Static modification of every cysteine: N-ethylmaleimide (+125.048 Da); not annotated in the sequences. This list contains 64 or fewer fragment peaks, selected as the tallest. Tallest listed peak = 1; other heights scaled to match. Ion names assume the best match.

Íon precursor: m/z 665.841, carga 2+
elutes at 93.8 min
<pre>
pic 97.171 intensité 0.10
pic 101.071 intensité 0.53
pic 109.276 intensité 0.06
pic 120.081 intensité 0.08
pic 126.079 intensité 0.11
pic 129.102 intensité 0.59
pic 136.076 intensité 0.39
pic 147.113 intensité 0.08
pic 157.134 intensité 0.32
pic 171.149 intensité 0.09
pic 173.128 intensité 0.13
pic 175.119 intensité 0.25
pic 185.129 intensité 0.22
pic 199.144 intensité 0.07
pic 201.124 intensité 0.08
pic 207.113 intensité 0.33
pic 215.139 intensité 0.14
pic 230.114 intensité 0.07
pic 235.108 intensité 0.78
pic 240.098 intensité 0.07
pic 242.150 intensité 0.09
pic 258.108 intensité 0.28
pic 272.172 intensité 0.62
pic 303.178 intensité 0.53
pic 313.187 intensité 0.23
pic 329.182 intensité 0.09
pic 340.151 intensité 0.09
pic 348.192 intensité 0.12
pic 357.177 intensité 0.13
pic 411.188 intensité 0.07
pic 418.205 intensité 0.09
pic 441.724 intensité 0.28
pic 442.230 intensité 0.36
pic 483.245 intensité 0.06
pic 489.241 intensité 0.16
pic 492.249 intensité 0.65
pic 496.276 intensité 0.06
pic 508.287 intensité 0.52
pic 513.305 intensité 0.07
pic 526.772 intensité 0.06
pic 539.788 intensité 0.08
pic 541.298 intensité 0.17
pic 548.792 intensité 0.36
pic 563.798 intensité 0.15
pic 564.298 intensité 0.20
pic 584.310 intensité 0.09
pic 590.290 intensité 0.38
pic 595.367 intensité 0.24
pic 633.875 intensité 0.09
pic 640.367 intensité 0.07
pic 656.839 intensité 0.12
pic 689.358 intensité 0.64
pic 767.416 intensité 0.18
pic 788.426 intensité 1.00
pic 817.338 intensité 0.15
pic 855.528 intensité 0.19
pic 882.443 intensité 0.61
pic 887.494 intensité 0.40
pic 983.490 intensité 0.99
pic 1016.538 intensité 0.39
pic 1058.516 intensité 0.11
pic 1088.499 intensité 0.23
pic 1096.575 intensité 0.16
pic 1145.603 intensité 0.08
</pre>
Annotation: immonium Y 136.076; y1 175.119; a2 207.113; b2 235.108; b3 348.192; y8²⁺ 441.724; y9-H2O²⁺ 483.245; y9²⁺ 492.249; y10-H2O²⁺ 539.788; y10²⁺ 548.792; y11²⁺ 584.310; y5 595.367; precursor-H2O²⁺ 656.839; y7 767.416; y8 882.443; y9 983.490; y10 1096.575
Interpretation: YAITN[Deamidated]GDHGIIR [99%]
PTMs: deamidation on N5
Molecular formula: C58H91N17O19
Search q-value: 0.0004
Source protein: Coatomer subunit alpha (alphaCOP, O77285)
Position in protein: 550-561
Species: Drosophila melanogaster
Stretches of unproven order: G6-D7, H8-I11

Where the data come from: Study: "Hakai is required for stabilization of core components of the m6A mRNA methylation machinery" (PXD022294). Sample from Drosophila melanogaster. Recorded for this sample: strain: S2R+; material: cells; genotype: control knockdown (lacZ dsRNA). The digestion used trypsin. Acquired on Q Exactive Plus with HCD.